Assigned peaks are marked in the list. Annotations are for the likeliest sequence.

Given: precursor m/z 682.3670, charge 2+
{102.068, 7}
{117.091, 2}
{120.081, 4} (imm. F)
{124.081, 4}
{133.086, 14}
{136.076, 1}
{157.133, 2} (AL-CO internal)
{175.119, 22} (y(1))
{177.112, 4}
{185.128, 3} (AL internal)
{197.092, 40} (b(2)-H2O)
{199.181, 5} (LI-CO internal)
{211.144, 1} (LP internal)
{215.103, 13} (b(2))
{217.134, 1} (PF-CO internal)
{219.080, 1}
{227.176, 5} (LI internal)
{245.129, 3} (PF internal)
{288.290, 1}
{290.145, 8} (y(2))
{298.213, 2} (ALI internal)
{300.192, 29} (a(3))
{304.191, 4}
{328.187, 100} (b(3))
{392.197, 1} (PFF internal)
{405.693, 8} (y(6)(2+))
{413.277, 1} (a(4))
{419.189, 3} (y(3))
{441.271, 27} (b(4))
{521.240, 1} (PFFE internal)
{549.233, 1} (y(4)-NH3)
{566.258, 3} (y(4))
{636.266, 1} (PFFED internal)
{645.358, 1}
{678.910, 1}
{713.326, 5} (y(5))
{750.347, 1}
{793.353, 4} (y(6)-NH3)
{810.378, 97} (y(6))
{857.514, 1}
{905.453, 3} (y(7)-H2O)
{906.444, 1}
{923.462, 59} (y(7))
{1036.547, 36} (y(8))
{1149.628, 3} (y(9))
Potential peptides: {"(ac)-TALILPFFEDR": "99%"}
Modifications: acetylation on the N-terminus
Theoretical neutral mass: 1362.7184 Da
Mass error: +0.8 ppm
Share of listed intensity explained: 92%
Organism: Synechocystis sp.
Neutral mass: 1362.719 Da

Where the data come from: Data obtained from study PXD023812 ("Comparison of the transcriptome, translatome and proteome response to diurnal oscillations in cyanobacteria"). Sample source (organism): Synechocystis sp. PCC 6803 substr. GT-I. Sample conditions: strain: PCC 6803 substrain GT-I; material: cells; medium: BG-11; setting: turbidostat photobioreactor, artificial day-night light regime, 7% CO2. Cleaved with trypsin. The instrument was Q Exactive HF, and the fragmentation method was HCD.